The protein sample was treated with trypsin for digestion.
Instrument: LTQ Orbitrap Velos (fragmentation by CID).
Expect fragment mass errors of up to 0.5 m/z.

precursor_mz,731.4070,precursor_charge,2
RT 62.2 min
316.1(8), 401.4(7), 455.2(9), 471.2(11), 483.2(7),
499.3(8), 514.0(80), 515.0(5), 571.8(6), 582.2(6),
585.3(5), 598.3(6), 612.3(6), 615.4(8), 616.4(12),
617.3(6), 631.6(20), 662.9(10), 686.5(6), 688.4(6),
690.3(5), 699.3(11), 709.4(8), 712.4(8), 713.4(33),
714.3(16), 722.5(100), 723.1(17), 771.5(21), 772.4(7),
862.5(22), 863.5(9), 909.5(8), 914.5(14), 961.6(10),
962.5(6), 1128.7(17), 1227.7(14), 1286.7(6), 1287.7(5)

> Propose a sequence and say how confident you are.
HPVTLPAEELTVR (confidence 99%)

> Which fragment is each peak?
b3-H2O+ 316.1, y4-NH3+ 471.2, y9++ 514.0, y12++ 662.9, a7+ 688.4, prec-H2O++ 722.5, y8+ 914.5, y10+ 1128.7, y11+ 1227.7